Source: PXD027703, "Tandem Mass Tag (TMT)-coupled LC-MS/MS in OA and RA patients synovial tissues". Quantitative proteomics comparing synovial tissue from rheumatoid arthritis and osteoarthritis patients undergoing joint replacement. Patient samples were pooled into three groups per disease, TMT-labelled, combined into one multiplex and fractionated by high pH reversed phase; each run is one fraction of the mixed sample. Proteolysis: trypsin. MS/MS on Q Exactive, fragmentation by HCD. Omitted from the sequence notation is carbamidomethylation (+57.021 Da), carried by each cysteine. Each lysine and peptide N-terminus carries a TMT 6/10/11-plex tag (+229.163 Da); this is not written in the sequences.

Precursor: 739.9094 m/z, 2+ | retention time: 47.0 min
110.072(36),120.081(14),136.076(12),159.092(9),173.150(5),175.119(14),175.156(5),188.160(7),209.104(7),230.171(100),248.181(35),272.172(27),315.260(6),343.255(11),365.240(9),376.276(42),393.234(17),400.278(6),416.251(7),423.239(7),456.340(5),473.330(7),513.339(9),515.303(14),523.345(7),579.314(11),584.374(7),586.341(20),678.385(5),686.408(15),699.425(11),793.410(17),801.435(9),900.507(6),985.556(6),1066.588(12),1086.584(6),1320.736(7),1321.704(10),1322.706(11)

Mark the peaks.
376.28 y(1) +K, 523.35 y(2) +F, 686.41 y(3) +Y, 801.44 y(4) +D, 900.51 y(5) +V, 1086.58 y(6) +W, 393.23 b(1) +Y, 579.31 b(2) +W, 678.39 b(3) +V, 793.41 b(4) +D, 365.24 a(1), 120.08 imm(F), 136.08 imm(Y), 159.09 imm(W), 230.17 tag ion

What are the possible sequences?
YWVDYFK
Estimated confidence: 0.99

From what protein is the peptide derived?
Neutral cholesterol ester hydrolase 1 (NCEH1, Q6PIU2), residues 251 to 257.

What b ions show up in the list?
b1, b2, b3 and b4.